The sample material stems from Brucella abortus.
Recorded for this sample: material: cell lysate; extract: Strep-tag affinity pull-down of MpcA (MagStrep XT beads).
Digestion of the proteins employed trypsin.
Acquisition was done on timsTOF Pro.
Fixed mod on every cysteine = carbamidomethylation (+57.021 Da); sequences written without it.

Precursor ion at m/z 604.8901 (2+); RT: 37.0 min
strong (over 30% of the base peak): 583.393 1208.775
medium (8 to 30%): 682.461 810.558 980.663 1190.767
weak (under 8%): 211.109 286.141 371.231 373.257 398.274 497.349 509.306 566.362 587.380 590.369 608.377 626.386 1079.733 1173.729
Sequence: EVGLKVPLVVR
Assignment confidence: confident
Modified residues: none
Monoisotopic mass: 1207.7652 Da
Matched intensity: 84%
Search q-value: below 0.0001
Organism: Brucella abortus
Measured neutral mass: 1207.766 Da
Peak annotations:
211.11  b2-H2O
286.14  b3
373.26  y3
509.31  b5-H2O
566.36  y5-NH3
583.39  y5
608.38  b6-H2O
626.39  b6
682.46  y6
810.56  y7
980.66  y9
1079.73  y10
1208.78  precursor